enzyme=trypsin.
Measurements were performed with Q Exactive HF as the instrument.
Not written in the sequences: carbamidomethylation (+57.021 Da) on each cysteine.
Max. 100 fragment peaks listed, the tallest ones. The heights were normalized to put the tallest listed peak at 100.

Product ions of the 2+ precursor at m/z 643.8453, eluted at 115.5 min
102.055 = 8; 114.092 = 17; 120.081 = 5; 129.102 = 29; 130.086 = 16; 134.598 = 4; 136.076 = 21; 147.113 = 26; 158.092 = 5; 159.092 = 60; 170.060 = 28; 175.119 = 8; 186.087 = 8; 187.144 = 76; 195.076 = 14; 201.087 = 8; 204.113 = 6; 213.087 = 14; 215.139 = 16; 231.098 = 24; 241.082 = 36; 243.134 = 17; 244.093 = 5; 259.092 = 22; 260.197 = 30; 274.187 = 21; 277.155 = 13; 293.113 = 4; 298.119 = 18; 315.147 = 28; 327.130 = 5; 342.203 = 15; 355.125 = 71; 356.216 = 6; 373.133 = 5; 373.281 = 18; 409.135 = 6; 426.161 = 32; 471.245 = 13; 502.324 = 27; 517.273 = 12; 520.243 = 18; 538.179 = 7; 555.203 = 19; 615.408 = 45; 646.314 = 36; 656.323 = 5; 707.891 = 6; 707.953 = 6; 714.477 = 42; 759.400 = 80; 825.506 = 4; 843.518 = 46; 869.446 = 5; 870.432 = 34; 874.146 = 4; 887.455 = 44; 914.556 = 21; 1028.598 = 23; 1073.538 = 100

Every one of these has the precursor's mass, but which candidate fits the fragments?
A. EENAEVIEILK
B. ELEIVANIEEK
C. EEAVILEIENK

Which one? A, EENAEVIEILK. Matched fragment ions of the b and y series: 11 for A, 2 for B and 3 for C.

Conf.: 99%
Peak annotations: 102.055 is a1+; 129.102 is y1-H2O+; 130.086 is y1-NH3+; 147.113 is y1+; 231.098 is a2+; 241.082 is b2-H2O+; 259.092 is b2+; 260.197 is y2+; 342.203 is internal-EVI; 355.125 is b3-H2O+; 356.216 is internal-IEI; 373.133 is b3+; 373.281 is y3+; 426.161 is b4-H2O+; 471.245 is internal-EVIE; 502.324 is y4+; 555.203 is b5-H2O+; 615.408 is y5+; 714.477 is y6+; 825.506 is y7-H2O+; 843.518 is y7+; 914.556 is y8+; 1028.598 is y9+